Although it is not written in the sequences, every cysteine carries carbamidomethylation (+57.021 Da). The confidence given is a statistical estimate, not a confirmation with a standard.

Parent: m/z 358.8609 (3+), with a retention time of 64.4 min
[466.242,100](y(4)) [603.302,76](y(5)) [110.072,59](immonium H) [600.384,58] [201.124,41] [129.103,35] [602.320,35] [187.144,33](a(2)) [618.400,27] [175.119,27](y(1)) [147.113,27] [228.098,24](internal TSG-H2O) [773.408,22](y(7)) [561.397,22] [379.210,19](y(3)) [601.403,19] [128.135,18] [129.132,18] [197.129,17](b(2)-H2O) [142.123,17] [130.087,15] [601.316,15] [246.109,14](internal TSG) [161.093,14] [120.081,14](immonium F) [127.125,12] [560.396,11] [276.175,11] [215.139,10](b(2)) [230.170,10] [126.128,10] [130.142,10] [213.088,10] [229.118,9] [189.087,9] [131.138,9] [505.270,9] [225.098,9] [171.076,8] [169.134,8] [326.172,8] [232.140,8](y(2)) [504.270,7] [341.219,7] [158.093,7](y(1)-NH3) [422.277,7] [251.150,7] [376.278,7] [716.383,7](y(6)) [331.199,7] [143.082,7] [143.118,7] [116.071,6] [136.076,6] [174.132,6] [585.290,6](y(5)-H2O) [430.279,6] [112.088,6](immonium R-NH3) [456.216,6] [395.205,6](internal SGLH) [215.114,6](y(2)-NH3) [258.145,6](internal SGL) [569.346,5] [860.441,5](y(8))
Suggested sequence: ITSGLHSFGR
Posterior probability: 0.99
Not ruled out: none found
PTMs: none
Chemical formula: C47H75N15O14
Calculated monoisotopic mass: 1073.5618 Da
Explained intensity: 44%
Cleavages seen: 8 of 9
Source protein: Protein sidekick-1 (SDK1, Q7Z5N4)
Organism: Homo sapiens
Order not shown by the fragments: I1-T2

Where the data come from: The sample comes from Homo sapiens. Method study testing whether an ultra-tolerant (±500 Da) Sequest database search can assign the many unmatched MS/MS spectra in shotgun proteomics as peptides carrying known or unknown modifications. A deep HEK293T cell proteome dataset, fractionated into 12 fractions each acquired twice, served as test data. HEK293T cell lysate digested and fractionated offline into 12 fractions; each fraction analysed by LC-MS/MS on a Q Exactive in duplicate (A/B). The digesting enzyme was trypsin. Ion dissociation was performed by HCD.